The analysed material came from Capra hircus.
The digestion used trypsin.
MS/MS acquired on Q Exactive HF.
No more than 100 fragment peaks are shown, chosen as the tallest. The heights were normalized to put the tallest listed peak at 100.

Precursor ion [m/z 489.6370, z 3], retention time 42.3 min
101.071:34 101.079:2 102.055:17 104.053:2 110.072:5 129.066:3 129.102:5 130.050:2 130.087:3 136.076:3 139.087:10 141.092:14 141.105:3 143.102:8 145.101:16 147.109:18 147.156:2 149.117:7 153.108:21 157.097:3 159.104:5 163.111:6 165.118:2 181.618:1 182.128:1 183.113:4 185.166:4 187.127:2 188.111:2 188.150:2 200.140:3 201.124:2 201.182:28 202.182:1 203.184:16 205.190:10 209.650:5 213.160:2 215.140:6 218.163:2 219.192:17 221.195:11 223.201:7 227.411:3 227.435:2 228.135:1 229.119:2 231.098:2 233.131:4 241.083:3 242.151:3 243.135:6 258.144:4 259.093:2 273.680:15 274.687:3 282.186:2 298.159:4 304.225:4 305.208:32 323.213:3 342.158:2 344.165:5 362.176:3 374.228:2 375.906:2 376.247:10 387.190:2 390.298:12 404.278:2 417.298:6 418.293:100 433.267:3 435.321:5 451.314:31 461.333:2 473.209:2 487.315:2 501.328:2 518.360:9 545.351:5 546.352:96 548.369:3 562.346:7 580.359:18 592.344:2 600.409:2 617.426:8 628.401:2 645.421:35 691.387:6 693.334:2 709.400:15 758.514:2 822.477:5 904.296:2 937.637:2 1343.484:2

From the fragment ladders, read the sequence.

The precursor is at m/z 489.6370, its charge is 3+, and its neutral mass is 1465.889 Da.

y ions read from the C-terminal end; the starting point is water plus a proton (19.018):
y1 451.314: +432.296 = K(+304.21)
y2 580.359: +129.045 = E
y3 709.400: +129.041 = E
y4 822.477: +113.077 = L/I
The gap from the last y ion to the whole peptide (MH+) is 644.42, which corresponds to an open gap

b-ion series, N-terminus onward, starting at 1.007 (a proton):
b1 418.293: +417.286 = L/I with the terminal +304.21
b2 546.352: +128.059 = Q
b3 645.421: +99.069 = V
b4 758.514: +113.093 = L/I
MH+ less water exceeds the last b ion by 690.37, corresponding to an open gap

We match the spectrum to [iTRAQ8plex]-IQVLEEK[iTRAQ8plex], calculated mass 1465.897 Da. Note that the steps do not separate L from I.

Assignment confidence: probable
What each peak is: 418.293 b1, 546.352 b2, 645.421 b3, 101.071 Imm-Q, 305.208 whole tag, 451.314 y1, 580.359 y2, 102.055 Imm-E, 709.400 y3, 390.298 a1, 518.360 a2, 617.426 a3, 562.346 y2-H2O, 691.387 y3-H2O, 215.140 internal LE-CO, 243.135 internal LE, 822.477 y4, 185.166 internal VL-CO, 200.140 internal QV-CO, 231.098 internal EE-CO, 628.401 b3-NH3, 259.093 internal EE, 213.160 internal VL, 758.514 b4, 228.135 internal QV